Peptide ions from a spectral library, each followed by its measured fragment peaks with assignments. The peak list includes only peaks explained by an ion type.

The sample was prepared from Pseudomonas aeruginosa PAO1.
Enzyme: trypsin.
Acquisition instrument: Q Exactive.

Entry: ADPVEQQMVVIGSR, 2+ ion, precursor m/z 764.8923
    169.133:68 [internal-PV-CO]
    175.119:15 [y1]
    197.128:42 [internal-PV]
    284.124:38 [b3]
    319.172:34 [y3]
    326.170:30 [internal-PVE]
    355.196:9 [a4]
    383.190:4 [b4]
    432.257:30 [y4]
    454.229:9 [internal-PVEQ]
    512.236:8 [b5]
    531.325:37 [y5]
    582.287:6 [internal-PVEQQ]
    630.397:29 [y6]
    671.856:27 [y12^2+]
    713.334:5 [internal-PVEQQM]
    761.431:41 [y7]
    889.495:52 [y8]
    1000.527:8 [y9-NH3]
    1017.553:61 [y9]
    1129.560:9 [y10-NH3]
    1146.592:100 [y10]
    1245.670:21 [y11]
Match confidence: almost certain